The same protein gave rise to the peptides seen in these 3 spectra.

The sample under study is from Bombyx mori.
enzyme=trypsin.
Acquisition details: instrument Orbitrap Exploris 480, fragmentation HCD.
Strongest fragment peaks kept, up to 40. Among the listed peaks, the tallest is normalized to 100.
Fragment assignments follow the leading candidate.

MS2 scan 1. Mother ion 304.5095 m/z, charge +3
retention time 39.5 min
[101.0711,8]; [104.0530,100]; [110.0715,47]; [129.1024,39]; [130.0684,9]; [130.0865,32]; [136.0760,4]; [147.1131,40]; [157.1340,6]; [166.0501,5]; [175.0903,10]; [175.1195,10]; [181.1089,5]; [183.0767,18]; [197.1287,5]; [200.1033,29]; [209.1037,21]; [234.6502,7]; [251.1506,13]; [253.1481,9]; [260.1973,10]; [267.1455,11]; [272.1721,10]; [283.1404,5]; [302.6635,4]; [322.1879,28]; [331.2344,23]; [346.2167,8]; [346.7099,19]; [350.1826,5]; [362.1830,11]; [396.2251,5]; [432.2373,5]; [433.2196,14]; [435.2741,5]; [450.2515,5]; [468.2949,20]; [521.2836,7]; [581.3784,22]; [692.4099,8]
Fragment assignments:
101.0711  imm Q
104.0530  imm M
110.0715  imm H
129.1024  y1-H2O+
130.0865  y1-NH3+
147.1131  y1+
175.0903  a2+
181.1089  internal HA-CO
200.1033  internal AQ
209.1037  internal HA
234.6502  y4++
251.1506  internal IH
260.1973  y2+
322.1879  internal IHA
331.2344  y3+
346.7099  y6-NH3++
435.2741  internal IHAL
468.2949  y4+
581.3784  y5+
692.4099  y6-NH3+
Likeliest peptide: MAQIHALK (99%)

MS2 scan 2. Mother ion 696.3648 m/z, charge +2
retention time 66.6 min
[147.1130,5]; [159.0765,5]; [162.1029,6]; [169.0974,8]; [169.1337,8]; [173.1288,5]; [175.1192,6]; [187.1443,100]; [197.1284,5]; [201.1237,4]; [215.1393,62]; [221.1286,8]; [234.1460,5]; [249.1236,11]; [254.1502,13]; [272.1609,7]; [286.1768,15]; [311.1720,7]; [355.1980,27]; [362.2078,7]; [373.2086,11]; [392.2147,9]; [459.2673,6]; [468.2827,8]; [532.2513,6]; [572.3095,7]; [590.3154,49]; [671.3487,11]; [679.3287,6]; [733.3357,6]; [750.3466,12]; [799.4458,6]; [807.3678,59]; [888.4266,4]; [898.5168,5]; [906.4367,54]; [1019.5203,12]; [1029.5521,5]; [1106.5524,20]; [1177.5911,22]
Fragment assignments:
147.1130  y1+
159.0765  internal AS
173.1288  internal SI-CO
187.1443  a2+
197.1284  b2-H2O+
201.1237  internal SI
215.1393  b2+
234.1460  y2+
254.1502  internal LAS-H2O
272.1609  internal LAS
286.1768  b3+
355.1980  b4-H2O+
373.2086  b4+
392.2147  y4+
468.2827  b5-H2O+
572.3095  y6-H2O+
590.3154  y6+
750.3466  y7+
807.3678  y8+
888.4266  y9-H2O+
906.4367  y9+
1019.5203  y10+
1106.5524  y11+
1177.5911  y12+
Likeliest peptide: TLASIVGC[+57.0215]PTGTSK (99%)
Another precursor seems to contribute: TFIMVKPDGVQR [z=2] - y1+ 175.1192, b2+ 249.1236, b3+ 362.2078, y4+ 459.2673, y6+ 671.3487, y7+ 799.4458, y8+ 898.5168, y9+ 1029.5521

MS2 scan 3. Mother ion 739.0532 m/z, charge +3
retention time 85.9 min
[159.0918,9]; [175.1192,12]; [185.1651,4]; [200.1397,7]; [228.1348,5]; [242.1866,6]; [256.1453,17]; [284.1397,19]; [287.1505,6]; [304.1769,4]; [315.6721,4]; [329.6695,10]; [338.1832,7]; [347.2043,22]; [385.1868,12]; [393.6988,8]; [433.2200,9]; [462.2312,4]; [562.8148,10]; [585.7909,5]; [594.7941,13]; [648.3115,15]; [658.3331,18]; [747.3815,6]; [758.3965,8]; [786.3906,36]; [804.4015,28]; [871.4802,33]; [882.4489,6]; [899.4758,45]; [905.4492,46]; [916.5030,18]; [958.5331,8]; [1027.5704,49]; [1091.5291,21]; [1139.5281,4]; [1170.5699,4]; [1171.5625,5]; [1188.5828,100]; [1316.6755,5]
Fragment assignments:
159.0918  imm W
175.1192  y1+
242.1866  internal LK
256.1453  internal PW-CO
284.1397  internal PW
287.1505  b2-NH3+
304.1769  b2+
329.6695  b5++
347.2043  y3+
385.1868  b6-NH3++
393.6988  b6++
433.2200  b3+
462.2312  y4+
562.8148  b9++
585.7909  y10-H2O++
594.7941  y10++
648.3115  y5+
658.3331  b5+
747.3815  y6+
758.3965  a6+
786.3906  b6+
804.4015  y7+
871.4802  a7+
882.4489  b7-NH3+
899.4758  b7+
905.4492  y8+
1027.5704  b8+
1091.5291  y9+
1170.5699  y10-H2O+
1171.5625  y10-NH3+
1188.5828  y10+
1316.6755  y11+
Likeliest peptide: FREPQQLKPWTGVWDATR (99%)

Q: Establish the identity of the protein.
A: Carboxylic ester hydrolase (Bmcce-7, E1CGA6).

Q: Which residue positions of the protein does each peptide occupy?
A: FREPQQLKPWTGVWDATR (62-79), TLASIVGCPTGTSK (248-261), MAQIHALK (415-422).

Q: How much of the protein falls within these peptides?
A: 40 of 558 residues covered (7%).